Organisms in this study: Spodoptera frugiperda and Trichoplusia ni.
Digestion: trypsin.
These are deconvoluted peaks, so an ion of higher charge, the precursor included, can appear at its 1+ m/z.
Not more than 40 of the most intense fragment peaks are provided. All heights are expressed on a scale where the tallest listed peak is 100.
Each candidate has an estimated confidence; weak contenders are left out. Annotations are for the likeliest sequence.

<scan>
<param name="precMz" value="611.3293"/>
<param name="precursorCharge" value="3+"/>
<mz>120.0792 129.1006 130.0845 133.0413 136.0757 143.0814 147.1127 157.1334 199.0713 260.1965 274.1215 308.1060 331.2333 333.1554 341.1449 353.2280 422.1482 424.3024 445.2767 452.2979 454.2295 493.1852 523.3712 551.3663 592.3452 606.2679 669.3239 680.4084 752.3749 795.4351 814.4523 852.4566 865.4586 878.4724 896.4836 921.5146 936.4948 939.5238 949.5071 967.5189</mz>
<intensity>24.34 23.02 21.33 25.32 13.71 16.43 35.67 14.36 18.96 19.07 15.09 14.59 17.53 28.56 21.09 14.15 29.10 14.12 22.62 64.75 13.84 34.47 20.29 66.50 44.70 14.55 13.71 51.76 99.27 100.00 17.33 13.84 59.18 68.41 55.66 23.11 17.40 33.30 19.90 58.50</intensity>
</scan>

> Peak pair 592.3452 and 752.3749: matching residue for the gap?
A difference of 160.0297 is observed; it matches cysteine (C) with carbamidomethylation, residue mass 160.0306.

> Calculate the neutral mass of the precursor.
M = (m/z − 1.00728) × 3 = 1830.966 Da.

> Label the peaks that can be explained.
120.0792 F immonium, 129.1006 y1-H2O, 130.0845 y1-NH3, 133.0413 C(cam) immonium, 147.1127 y1, 260.1965 y2, 274.1215 int LC[+57.0215], 308.1060 int C[+57.0215]F, 331.2333 y3, 333.1554 int FNA, 353.2280 b3, 422.1482 int C[+57.0215]FN, 424.3024 a4, 445.2767 y4, 452.2979 b4, 493.1852 int C[+57.0215]FNA, 523.3712 a5, 551.3663 b5, 592.3452 y5, 680.4084 b6, 752.3749 y6, 795.4351 b7, 865.4586 y7, 878.4724 b8-H2O, 896.4836 b8, 936.4948 y8, 939.5238 a9, 949.5071 b9-H2O, 967.5189 b9

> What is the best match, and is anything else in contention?
RPVVVEDTALC[+57.0215]FNALK
Match confidence: 99%
Alternative assignments: none found

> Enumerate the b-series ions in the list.
b3, b4, b5, b6, b7, b8 and b9.

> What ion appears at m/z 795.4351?
The ion observed at m/z 795.4351 is b7. It represents the first 7 residues (RPVVVED), charge 1+.

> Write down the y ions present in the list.
y1, y2, y3, y4, y5, y6, y7 and y8.

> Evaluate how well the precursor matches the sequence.
The error is -0.1 ppm relative to the theoretical m/z of 611.3293.